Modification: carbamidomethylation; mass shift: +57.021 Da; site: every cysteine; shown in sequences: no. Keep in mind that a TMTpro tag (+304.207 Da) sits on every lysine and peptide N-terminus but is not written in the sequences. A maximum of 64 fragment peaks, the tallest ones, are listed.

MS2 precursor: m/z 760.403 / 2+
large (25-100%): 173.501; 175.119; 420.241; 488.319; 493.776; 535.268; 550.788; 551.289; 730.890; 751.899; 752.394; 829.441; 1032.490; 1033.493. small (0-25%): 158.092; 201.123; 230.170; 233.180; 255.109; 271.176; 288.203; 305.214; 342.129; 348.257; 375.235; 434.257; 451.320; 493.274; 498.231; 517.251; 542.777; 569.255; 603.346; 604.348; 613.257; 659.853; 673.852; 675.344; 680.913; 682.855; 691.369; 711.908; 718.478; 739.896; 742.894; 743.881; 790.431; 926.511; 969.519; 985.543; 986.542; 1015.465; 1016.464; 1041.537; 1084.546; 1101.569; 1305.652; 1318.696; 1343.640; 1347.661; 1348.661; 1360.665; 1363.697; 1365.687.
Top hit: DDRPEDLSLR
Confidence in the match: 0.99
Mods: only the fixed ones
Elemental formula: C57[13C]7H107N17[15N]2O23
Explained intensity: 37%
Backbone bonds with an ion: 8 of 9
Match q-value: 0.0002
Protein match: Afamin (Afm, P36953)
Residues: 320-329
Organism: Rattus norvegicus
Measured neutral mass: 1518.791 Da
Order not shown by the fragments: P4-E5
Interpreted peaks: y1 = 175.119, y2 = 288.203, y3 = 375.235, y4 = 488.319, y5 = 603.346, y7 = 829.441, y8 = 985.543, y8²⁺ = 493.274, y9²⁺ = 550.788, b1 = 420.241, b2 = 535.268, b3 = 691.369, b6 = 1032.490, y1-NH3 = 158.092, y2-NH3 = 271.176, b6-NH3 = 1015.465, int(PED) = 342.129, int(DRPE) = 498.231, whole tag = 305.214, b6-NH3 isotope = 1016.464

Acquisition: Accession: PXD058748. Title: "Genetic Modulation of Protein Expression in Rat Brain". Biological source: Rattus norvegicus. Experimental condition: material: whole brain. Protease used: trypsin. MS2 spectra: HCD, acquired on Orbitrap Fusion.